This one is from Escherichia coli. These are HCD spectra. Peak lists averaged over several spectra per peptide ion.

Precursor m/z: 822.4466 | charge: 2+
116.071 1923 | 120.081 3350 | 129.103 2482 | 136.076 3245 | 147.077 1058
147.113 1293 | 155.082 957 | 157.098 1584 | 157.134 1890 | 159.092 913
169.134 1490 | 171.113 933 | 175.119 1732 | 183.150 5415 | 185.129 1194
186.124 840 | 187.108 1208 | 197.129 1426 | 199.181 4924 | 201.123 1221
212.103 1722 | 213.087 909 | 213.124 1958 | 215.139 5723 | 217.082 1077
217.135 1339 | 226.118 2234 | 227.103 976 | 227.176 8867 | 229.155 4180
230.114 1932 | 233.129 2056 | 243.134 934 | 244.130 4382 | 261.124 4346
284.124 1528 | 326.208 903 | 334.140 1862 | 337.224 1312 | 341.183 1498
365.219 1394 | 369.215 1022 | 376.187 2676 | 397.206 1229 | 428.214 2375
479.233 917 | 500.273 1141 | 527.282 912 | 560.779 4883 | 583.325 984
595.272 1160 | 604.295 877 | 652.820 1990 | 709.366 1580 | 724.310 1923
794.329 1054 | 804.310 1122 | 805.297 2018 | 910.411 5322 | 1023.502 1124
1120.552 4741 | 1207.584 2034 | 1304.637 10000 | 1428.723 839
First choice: LLLPSPISVEMSAMR
Chance of being right: 0.99
Modifications: none; Chemical formula: C72H126N18O21S2; Calculated mass: 1642.8786 Da; Backbone bonds with an ion: 9 of 14; Species: Escherichia coli; Order not fixed by the main ion series: S8-V9, M11-M14
Ion assignments:
116.071 1923 (none) | 120.081 3350 (none) | 129.103 2482 (none) | 136.076 3245 (none) | 147.077 1058 (none)
147.113 1293 (none) | 155.082 957 (none) | 157.098 1584 (none) | 157.134 1890 (none) | 159.092 913 (none)
169.134 1490 (none) | 171.113 933 (none) | 175.119 1732 (y1) | 183.150 5415 (none) | 185.129 1194 (none)
186.124 840 (none) | 187.108 1208 (none) | 197.129 1426 (none) | 199.181 4924 (a2) | 201.123 1221 (none)
212.103 1722 (none) | 213.087 909 (none) | 213.124 1958 (none) | 215.139 5723 (none) | 217.082 1077 (none)
217.135 1339 (none) | 226.118 2234 (none) | 227.103 976 (none) | 227.176 8867 (b2) | 229.155 4180 (none)
230.114 1932 (none) | 233.129 2056 (none) | 243.134 934 (none) | 244.130 4382 (none) | 261.124 4346 (none)
284.124 1528 (none) | 326.208 903 (none) | 334.140 1862 (none) | 337.224 1312 (none) | 341.183 1498 (none)
365.219 1394 (none) | 369.215 1022 (none) | 376.187 2676 (none) | 397.206 1229 (none) | 428.214 2375 (none)
479.233 917 (none) | 500.273 1141 (none) | 527.282 912 (none) | 560.779 4883 (y10²⁺) | 583.325 984 (none)
595.272 1160 (y5) | 604.295 877 (y11²⁺) | 652.820 1990 (y12²⁺) | 709.366 1580 (y13²⁺) | 724.310 1923 (y6)
794.329 1054 (none) | 804.310 1122 (none) | 805.297 2018 (none) | 910.411 5322 (y8) | 1023.502 1124 (y9)
1120.552 4741 (y10) | 1207.584 2034 (y11) | 1304.637 10000 (y12) | 1428.723 839 (none)